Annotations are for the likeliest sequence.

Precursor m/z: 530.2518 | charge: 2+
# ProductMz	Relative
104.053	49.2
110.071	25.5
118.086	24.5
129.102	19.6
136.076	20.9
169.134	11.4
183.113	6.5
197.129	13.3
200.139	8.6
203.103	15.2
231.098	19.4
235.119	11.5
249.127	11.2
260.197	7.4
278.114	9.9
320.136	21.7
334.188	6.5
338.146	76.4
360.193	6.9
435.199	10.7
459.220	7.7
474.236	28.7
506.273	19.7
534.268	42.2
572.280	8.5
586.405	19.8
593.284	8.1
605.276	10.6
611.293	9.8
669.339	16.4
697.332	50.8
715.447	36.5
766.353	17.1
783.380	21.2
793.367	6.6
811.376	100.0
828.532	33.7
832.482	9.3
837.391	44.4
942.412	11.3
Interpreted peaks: [(118.09, "y1"), (249.13, "y2"), (338.15, "b3"), (435.20, "b4"), (534.27, "b5"), (697.33, "b6"), (811.38, "b7"), (942.41, "b8"), (320.14, "b3-H2O"), (793.37, "b7-H2O"), (506.27, "a5"), (669.34, "a6"), (783.38, "a7"), (169.13, "internal PV-CO"), (197.13, "internal PV"), (235.12, "internal HP"), (278.11, "internal YN"), (334.19, "internal HPV"), (360.19, "internal PVY"), (474.24, "internal PVYN"), (605.28, "internal PVYNM"), (104.05, "M immonium"), (110.07, "H immonium"), (136.08, "Y immonium")]
Candidates, best first:
  AEHPVYNMV [firm]
Formula: C47H70N12O14S | Precursor error: +3.3 ppm | Explained intensity: 69% | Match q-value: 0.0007 | From protein: DNA topoisomerase 2-binding protein 1 (TOPBP1, Q92547) | Protein positions: 97-105 | Observed mass: 1058.489 Da | Order taken from the database: A1-H3

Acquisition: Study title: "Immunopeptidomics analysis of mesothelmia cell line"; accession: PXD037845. Source species: Homo sapiens. Digestion enzyme: none used. For these measurements the instrument was Orbitrap Fusion.